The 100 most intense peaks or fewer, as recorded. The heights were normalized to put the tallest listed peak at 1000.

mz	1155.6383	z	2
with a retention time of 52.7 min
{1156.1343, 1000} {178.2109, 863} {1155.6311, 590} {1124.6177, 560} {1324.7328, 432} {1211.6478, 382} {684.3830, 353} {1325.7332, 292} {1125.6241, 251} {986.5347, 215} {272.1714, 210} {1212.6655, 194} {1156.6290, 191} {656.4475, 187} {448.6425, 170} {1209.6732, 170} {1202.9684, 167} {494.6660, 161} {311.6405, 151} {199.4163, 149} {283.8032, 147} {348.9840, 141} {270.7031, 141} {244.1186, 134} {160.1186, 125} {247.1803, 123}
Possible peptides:
#1 ILMLSSNNILSPASGKPLAMPR | 0.60
Annotated peaks:
mz,ion
1156.1343,precursor 2+ M+1
1155.6311,precursor 2+
1124.6177,y11
1324.7328,y13
1211.6478,y12
684.3830,y6
1325.7332,y13 M+1
1125.6241,y11 M+1
986.5347,b9
272.1714,y2
1156.6290,precursor 2+ M+2

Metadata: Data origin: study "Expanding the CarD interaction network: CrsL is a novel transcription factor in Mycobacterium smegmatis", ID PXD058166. organism=Mycolicibacterium smegmatis. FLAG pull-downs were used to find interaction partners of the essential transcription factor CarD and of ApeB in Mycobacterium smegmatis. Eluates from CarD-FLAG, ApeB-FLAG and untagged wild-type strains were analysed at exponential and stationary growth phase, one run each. Recorded for this sample: material: cells; genotype: CarD-FLAG; treatment: anhydrotetracycline induction; dose: 1 ng/mL anhydrotetracycline; time: exponential phase (6 h); medium: Middlebrook 7H9 with 0.2% glycerol and 0.05% Tween 80; extract: anti-FLAG immunoprecipitation eluate. Digestion was done with trypsin. Fragment spectra were generated by HCD and measured on Orbitrap Fusion Lumos.